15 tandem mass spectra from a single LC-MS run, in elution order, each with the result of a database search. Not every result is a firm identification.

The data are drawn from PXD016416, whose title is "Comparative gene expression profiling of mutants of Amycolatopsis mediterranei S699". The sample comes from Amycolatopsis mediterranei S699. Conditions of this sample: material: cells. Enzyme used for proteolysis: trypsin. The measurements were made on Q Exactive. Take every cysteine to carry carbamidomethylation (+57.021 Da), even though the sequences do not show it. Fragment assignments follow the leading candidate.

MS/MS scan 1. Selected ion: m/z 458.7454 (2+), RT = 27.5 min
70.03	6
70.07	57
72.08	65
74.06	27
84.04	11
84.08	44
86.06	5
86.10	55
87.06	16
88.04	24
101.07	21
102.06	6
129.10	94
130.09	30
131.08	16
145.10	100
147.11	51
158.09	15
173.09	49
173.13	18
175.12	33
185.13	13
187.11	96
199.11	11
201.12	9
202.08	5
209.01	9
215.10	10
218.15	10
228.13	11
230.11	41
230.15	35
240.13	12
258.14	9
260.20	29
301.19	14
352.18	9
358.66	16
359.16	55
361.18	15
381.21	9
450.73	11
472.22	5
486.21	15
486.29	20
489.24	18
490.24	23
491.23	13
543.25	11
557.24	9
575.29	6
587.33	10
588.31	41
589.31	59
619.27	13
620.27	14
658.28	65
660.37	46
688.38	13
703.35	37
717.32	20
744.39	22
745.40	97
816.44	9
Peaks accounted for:
175.12: y1+ +R
361.18: y3+ +GE
489.24: y4+ +Q
588.31: y5+ +V
744.39: y7+ +GV
173.09: b2+ +TA
230.11: b3+ +G
158.09: y1-NH3+
472.22: y4-NH3+
74.06: a1+
145.10: a2+
228.13: int. AGV
72.08: imm. V
84.04: imm. E-H2O
101.07: imm. Q
102.06: imm. E
Matches:
  TAGVVQGER: confident

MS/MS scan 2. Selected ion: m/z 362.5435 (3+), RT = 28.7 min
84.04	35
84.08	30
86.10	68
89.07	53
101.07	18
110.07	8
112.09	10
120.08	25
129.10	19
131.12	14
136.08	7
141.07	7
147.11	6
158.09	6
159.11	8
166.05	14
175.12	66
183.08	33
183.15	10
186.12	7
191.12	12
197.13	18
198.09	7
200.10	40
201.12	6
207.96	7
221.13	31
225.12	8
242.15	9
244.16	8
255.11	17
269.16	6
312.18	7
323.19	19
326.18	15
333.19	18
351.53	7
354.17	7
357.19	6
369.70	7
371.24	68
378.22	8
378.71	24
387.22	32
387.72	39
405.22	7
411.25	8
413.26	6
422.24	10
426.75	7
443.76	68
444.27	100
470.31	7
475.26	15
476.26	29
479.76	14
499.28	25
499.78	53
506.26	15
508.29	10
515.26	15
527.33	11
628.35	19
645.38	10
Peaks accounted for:
175.12: y1+ +R
645.38: y6+
323.19: y6++
387.22: y7++ +Q
443.76: y8++ +L
200.10: b2+ +AQ
158.09: y1-NH3+
413.26: y3-NH3+
628.35: y6-NH3+
378.22: y7-H2O++
378.71: y7-NH3++
499.28: y9-NH3++
183.08: b2-NH3+
84.04: imm. Q-NH3
86.10: imm. L/I
101.07: imm. Q
112.09: imm. R-NH3
Matches:
  AQLQGSAVRR: probable

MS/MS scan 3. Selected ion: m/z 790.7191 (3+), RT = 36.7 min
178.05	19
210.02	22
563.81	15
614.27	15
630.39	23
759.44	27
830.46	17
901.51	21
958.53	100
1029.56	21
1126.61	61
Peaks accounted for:
630.39: y6+
759.44: y7+ +E
901.51: y9+ +AA
958.53: y10+ +G
1029.56: y11+ +A
1126.61: y12+ +P
563.81: y12++
Matches:
  GGGKPDM[+15.9949]AQGGGTNPAGAAEAVTALR: possible

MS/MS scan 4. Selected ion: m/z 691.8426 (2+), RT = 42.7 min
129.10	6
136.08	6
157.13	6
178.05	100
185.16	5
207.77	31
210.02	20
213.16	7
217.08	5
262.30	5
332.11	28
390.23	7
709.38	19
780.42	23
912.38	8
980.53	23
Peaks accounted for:
390.23: y4+
709.38: y7+ +TAF
780.42: y8+ +A
980.53: y10+ +SL
217.08: b2+ +TD
332.11: b3+ +D
129.10: y1-H2O+
Matches:
  TDDASLATAFSVGK: probable

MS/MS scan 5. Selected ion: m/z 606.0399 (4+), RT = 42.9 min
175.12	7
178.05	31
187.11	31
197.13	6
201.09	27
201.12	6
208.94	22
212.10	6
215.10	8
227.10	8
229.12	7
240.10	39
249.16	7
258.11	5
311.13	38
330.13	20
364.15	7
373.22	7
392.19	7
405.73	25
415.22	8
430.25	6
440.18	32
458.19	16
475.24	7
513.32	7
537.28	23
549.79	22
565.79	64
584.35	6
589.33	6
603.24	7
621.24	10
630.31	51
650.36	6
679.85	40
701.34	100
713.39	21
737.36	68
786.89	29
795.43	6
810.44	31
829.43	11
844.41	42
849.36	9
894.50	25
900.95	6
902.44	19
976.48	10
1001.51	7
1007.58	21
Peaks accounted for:
175.12: y1+ +R
475.24: y3+ +HY
701.34: y5+ +PE
829.43: y6+ +K
415.22: y6++
976.48: y7+ +F
537.28: y8++ +P
565.79: y9++ +G
630.31: y10++ +E
679.85: y11++ +V
737.36: y12++ +D
786.89: y13++ +V
844.41: y14++ +D
900.95: y15++ +I
258.11: b2+ +EQ
458.19: b4+ +AE
621.24: b5+ +Y
849.36: b7+ +ID
240.10: b2-H2O+
311.13: b3-H2O+
440.18: b4-H2O+
603.24: b5-H2O+
187.11: int. DV-CO
201.09: int. AE
201.12: int. ID-CO
215.10: int. DV
227.10: int. PE
229.12: int. ID
330.13: int. DVD
364.15: int. AEY
373.22: int. PFK
430.25: int. GPFK
Matches:
  EQAEYIDVDVEGPFKPEHYR: confident

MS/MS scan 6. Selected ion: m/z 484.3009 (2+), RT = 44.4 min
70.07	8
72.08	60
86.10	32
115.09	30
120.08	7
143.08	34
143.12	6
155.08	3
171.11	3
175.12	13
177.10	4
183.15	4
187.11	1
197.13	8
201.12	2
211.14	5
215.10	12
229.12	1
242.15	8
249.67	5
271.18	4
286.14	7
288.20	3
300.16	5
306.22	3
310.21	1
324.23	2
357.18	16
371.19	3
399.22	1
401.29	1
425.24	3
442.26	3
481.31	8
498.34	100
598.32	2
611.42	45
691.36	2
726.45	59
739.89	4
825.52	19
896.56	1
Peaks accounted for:
175.12: y1+ +R
288.20: y2+ +L
401.29: y3+ +I
498.34: y4+ +P
249.67: y4++
611.42: y5+ +I
306.22: y5++
726.45: y6+ +D
825.52: y7+ +V
896.56: y8+ +A
143.08: b2+ +AA
242.15: b3+ +V
357.18: b4+ +D
271.18: y2-NH3+
481.31: y4-NH3+
115.09: a2+
143.12: int. AV-CO
171.11: int. AV
183.15: int. IP-CO
187.11: int. VD-CO
201.12: int. DI-CO
211.14: int. IP
215.10: int. VD
229.12: int. DI
286.14: int. AVD
324.23: int. IPI
399.22: int. AVDI
425.24: int. VDIP
70.07: imm. P
72.08: imm. V
86.10: imm. L/I
Matches:
  AAVDIPILR: confident

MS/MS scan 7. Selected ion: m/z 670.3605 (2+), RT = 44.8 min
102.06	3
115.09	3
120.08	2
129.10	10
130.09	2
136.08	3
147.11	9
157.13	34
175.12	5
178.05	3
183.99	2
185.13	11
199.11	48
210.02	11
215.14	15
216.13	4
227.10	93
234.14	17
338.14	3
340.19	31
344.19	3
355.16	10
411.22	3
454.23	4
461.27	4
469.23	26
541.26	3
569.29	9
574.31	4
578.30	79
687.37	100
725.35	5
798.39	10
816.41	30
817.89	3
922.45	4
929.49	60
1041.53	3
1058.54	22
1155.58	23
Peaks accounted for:
147.11: y1+ +K
234.14: y2+ +S
461.27: y4+ +QV
687.37: y6+ +PE
344.19: y6++
816.41: y7+ +E
929.49: y8+ +L
1058.54: y9+ +E
1155.58: y10+ +P
578.30: y10++
185.13: b2+ +AL
411.22: b4+ +PE
129.10: y1-H2O+
130.09: y1-NH3+
216.13: y2-H2O+
798.39: y7-H2O+
569.29: y10-H2O++
157.13: a2+
199.11: int. PE-CO
227.10: int. PE
340.19: int. LPE
355.16: int. PEQ
454.23: int. PEQV
469.23: int. PELE
541.26: int. PEQVS
102.06: imm. E
Matches:
  ALPELEPEQVSK: confident

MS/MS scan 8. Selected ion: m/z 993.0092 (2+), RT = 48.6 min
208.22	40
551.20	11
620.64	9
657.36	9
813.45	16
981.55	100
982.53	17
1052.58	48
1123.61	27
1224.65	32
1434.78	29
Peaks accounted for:
813.45: y7+
981.55: y9+ +PA
1052.58: y10+ +A
1123.61: y11+ +A
1224.65: y12+ +T
1434.78: y14+ +PL
551.20: b6+
Matches:
  TGGGYDPLTAAPAPITAQQR: probable

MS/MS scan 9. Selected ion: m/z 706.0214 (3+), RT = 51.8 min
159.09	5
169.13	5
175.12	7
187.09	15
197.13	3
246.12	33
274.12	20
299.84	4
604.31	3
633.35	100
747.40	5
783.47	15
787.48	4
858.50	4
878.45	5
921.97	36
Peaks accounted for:
175.12: y1+ +R
783.47: y7+
633.35: y12++
747.40: y14++ +LD
878.45: y16++ +FD
921.97: y17++ +S
274.12: b2+ +SW
246.12: a2+
169.13: int. PV-CO
197.13: int. PV
159.09: imm. W
Matches:
  SWSFDLDPGGRDPVLGIER: probable

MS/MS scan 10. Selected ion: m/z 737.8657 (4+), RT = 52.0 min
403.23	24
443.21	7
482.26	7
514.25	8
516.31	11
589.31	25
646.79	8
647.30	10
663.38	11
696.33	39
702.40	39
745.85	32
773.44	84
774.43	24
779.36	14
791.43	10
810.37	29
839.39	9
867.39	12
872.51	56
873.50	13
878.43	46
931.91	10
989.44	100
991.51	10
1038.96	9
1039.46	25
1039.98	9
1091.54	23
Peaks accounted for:
589.31: y5+
702.40: y6+ +I
773.44: y7+ +A
872.51: y8+ +V
646.79: b10++
696.33: b11++ +V
745.85: b12++ +V
810.37: b13++ +E
867.39: b15++ +GG
931.91: b16++ +E
989.44: b17++ +D
1038.96: b18++ +V
443.21: int. EDVV
647.30: b10++ isotope
Matches:
  RYEAYGWHTQVVEGGEDVVAIEEAIK: probable

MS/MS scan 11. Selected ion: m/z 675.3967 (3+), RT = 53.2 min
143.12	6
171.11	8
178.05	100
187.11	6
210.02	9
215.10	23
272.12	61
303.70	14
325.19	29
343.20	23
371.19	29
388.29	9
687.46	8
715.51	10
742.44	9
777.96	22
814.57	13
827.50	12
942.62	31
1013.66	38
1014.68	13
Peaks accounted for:
388.29: y3+ +LKK
715.51: y6+ +ITI
814.57: y7+ +V
942.62: y9+ +GA
1013.66: y10+ +A
742.44: y15++
777.96: y16++ +A
827.50: y17++ +V
215.10: b2+ +VD
272.12: b3+ +G
371.19: b4+ +V
187.11: a2+
143.12: int. VA-CO
171.11: int. VA
Matches:
  VDGVVAANDGLAGAVITILKK: confident

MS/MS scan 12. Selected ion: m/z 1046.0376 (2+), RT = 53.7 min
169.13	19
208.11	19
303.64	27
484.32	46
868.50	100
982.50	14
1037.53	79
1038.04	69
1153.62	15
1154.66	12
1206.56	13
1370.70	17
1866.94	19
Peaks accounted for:
484.32: y4+
868.50: y7+ +PWT
1153.62: y10+ +GLD
208.11: b2-H2O+
1206.56: b12-NH3+
1037.53: p-NH3++
Matches:
  QPPVGGWSEGLDPWTPVIR: possible

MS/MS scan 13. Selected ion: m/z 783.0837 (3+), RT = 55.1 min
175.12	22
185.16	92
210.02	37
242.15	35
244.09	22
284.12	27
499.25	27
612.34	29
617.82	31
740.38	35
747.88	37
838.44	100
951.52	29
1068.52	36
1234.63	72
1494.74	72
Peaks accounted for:
612.34: y5+
838.44: y7+ +PE
951.52: y8+ +L
1234.63: y11+ +PGE
617.82: y11++
1494.74: y13+ +PY
747.88: y13++
242.15: b2+ +LQ
740.38: b7+
244.09: int. NE
284.12: int. PGE
Matches:
  LQNEALALPYPGELPEPRPDK: probable

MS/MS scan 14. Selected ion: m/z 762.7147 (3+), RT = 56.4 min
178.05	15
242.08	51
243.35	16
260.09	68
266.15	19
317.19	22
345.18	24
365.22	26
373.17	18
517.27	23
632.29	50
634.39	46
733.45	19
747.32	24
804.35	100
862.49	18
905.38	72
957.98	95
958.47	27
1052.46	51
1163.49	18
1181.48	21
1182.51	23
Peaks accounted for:
317.19: y3+ +AAR
517.27: y5+ +AE
632.29: y6+ +D
747.32: y7+ +D
804.35: y8+ +G
905.38: y9+ +T
1052.46: y10+ +F
260.09: b3+ +GSD
373.17: b4+ +L
1163.49: y11-H2O+
242.08: b3-H2O+
345.18: a4+
266.15: int. PPA
365.22: int. PPAV
Matches:
  GSDLPPAVGVLVEFTGDDAEAAR: probable

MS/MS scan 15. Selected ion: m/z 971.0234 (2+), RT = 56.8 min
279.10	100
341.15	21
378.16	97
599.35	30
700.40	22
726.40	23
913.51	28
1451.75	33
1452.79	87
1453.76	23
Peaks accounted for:
599.35: y5+
913.51: y16++
279.10: b2+ +DY
378.16: b3+ +V
341.15: int. PQD
Matches:
  DYVLPQDVVDVVPDVLR: probable